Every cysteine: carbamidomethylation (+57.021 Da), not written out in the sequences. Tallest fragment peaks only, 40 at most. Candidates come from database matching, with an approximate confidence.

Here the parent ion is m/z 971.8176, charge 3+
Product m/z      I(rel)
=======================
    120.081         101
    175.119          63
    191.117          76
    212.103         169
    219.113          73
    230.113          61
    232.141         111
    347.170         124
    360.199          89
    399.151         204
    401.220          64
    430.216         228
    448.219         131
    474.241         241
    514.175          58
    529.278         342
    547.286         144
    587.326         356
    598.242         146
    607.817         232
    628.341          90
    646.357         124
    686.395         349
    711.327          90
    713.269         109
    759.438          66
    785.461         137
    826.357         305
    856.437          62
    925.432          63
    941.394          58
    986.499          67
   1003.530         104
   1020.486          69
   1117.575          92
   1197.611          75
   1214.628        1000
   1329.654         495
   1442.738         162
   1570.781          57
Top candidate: AFQTVVLDPEGDAQIDPNW[Dioxidation]VVLNQGR (confidence 90%)
Chemical formula: C128H197N35O43 | Error: +0.2 ppm | Intensity explained: 83% | Cleavages seen: 19 of 25 | Protein match: Cartilage oligomeric matrix protein (COMP, P49747) | Protein positions: 533-558 | Residues whose order the peaks leave open: A1-F2, P9-Q14
Fragment ions: 120.081 F immonium; 175.119 y1; 191.117 a2; 212.103 int(PN); 219.113 b2; 230.113 int(QT); 232.141 y2; 347.170 b3; 360.199 y3; 399.151 int(DPEG); 448.219 b4; 474.241 y4; 529.278 b5-H2O; 547.286 b5; 587.326 y5; 598.242 int(PEGDAQ); 607.817 y10 2+; 628.341 b6-H2O; 646.357 b6; 686.395 y6; 759.438 b7; 785.461 y7; 986.499 y8-NH3; 1003.530 y8; 1020.486 y18 2+; 1117.575 y9; 1197.611 y10-NH3; 1214.628 y10; 1329.654 y11; 1442.738 y12

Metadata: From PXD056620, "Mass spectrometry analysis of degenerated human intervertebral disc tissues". The sample comes from Homo sapiens. Experimental condition: material: intervertebral disc; clinical group: degenerative disc disease. The digesting enzyme was trypsin. Acquisition: HCD on Q Exactive HF.